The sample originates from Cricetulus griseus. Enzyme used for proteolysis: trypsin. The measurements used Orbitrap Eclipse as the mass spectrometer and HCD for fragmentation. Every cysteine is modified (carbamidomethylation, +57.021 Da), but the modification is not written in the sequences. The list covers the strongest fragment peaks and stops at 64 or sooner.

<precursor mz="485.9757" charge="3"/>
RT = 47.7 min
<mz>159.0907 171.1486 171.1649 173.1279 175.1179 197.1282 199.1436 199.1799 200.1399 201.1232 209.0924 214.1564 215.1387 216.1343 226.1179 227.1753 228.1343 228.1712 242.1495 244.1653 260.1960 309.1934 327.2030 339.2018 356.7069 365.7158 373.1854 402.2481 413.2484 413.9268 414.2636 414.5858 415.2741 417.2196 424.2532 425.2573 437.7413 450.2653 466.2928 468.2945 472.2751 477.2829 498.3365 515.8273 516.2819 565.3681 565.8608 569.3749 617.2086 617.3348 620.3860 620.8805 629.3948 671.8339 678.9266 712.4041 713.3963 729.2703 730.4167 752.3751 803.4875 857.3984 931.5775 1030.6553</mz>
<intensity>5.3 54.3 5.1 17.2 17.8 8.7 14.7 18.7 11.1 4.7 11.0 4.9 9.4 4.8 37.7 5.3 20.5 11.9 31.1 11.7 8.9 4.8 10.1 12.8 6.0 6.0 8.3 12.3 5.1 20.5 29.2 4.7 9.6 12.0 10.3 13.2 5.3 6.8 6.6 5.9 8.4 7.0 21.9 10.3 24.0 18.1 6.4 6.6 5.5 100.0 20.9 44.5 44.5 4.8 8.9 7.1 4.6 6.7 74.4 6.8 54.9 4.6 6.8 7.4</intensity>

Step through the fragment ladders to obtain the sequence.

The precursor ion at m/z 485.9757 carries charge 3+, so its neutral mass is 1454.905 Da.

The y-ion series, read from the C-terminus, with a start of 19.018 (water plus a proton):
y1 175.1179: +156.1001 = R
y 498.3365: +323.2186 = an unread stretch
y 569.3749: +71.0384 = A
y 803.4875: +234.1126 = a gap that fits A + Y, or F + S, or H + P (order open)
y 931.5775: +128.0900 = K
y 1030.6553: +99.0778 = V
Last y ion to MH+: 425.26 = an unread stretch

b ions read from the N-terminal end; the starting point is a proton (1.007):
b2 199.1436: +198.1363 = possibly V + V
b3 327.2030: +128.0594 = Q

Across the two ladders, b 327.2030 to the complement of y 1030.6553: 99.06 = V

From these steps alone: [198.1363 Da]QVVK[234.1126 Da]A[323.2186 Da]R.

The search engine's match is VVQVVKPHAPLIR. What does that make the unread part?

198.1363: VV, 198.137 by calculation
234.1126: PH, 234.112 by calculation
323.2186: PLI, 323.221 by calculation
The whole peptide comes to 1454.909 Da, against 1454.905 measured.

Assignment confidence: very strong, 99%
Matched peaks:
171.1486  a2
175.1179  y1
199.1436  b2
309.1934  b3-H2O
327.2030  b3
402.2481  y7++
466.2928  y8++
498.3365  y4
515.8273  y9++
565.3681  y10++
569.3749  y5
620.8805  y11-NH3++
629.3948  y11++
678.9266  y12++
803.4875  y7
931.5775  y8
1030.6553  y9